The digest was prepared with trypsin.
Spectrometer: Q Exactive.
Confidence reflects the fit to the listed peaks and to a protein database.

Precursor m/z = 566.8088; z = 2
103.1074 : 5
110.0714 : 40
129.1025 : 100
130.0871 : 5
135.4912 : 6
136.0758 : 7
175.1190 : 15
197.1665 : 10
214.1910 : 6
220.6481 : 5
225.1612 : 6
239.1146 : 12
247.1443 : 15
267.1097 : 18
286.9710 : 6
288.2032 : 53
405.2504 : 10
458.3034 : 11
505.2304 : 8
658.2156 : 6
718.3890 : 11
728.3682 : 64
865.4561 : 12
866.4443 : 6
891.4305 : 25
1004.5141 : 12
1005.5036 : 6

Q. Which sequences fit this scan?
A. KYLHDSTLR (prob. 0.95)

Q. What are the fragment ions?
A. 110.0714 -> Imm-H | 136.0758 -> Imm-Y | 175.1190 -> y1 | 288.2032 -> y2 | 405.2504 -> b3 | 728.3682 -> y6 | 1004.5141 -> y8

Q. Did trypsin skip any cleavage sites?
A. 1 found, after K1.

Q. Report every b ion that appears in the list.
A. b3.

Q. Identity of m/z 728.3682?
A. m/z 728.3682 = y6; the last 6 residues (HDSTLR), charge 1+.